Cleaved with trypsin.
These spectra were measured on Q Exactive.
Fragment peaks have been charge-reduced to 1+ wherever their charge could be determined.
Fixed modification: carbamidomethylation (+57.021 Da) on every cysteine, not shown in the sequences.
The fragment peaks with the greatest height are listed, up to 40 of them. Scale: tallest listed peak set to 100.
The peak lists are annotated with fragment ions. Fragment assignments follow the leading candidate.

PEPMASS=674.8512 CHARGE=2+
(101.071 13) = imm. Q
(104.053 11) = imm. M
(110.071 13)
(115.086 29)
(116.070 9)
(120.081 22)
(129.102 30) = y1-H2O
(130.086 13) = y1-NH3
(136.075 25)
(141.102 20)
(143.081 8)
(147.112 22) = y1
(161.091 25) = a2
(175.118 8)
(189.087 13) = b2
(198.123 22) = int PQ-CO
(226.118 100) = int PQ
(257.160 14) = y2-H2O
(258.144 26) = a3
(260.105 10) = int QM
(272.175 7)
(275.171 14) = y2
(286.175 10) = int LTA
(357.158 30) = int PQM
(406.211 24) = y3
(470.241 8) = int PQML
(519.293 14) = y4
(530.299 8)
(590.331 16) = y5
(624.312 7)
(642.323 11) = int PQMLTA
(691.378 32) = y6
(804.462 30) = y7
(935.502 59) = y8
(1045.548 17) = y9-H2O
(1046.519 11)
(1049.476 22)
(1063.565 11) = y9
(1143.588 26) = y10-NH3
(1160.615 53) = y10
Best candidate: TSPQMLTALMQK
Estimated confidence: 0.99
Modified residues: none
Elemental formula: C57H101N15O18S2
Calculated mass: 1347.6890 Da
Error: -0.9 ppm
Explained intensity: 78%
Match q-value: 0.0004
Order not fixed by the main ion series: T1-S2